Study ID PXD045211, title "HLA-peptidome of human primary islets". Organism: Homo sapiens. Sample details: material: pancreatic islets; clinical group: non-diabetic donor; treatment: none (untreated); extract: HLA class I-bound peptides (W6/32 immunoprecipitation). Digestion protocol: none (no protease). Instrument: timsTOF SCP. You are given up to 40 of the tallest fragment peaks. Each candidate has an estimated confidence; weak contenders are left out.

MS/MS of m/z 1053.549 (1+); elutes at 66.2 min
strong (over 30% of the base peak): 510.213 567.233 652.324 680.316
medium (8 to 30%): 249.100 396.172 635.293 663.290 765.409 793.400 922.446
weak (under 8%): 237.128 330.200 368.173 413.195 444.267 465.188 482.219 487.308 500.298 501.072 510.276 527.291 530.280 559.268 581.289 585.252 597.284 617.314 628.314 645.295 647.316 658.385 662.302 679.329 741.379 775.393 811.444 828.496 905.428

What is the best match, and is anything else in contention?
[Gln->pyro-Glu]-QHFNGLLEI (confidence 99%)

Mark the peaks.
567.23 is b5, 680.32 is b6, 652.32 is a6, 510.21 is b4, 793.40 is b7, 922.45 is b8, 663.29 is b6-17, 396.17 is b3, 765.41 is a7, 249.10 is b2, 482.22 is a4, 658.39 is y6, 775.39 is b7-18, 662.30 is b6-18, 905.43 is b8-17, 368.17 is a3, 487.31 is y4

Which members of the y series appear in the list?
y4 and y6.

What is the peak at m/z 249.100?
m/z 249.100 represents b2, namely the first 2 residues (QH), charge 1+.

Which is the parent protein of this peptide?
Transportin-3 (TNPO3, Q9Y5L0), residues 536 to 544.

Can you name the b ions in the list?
b2, b3, b4, b5, b6, b7 and b8.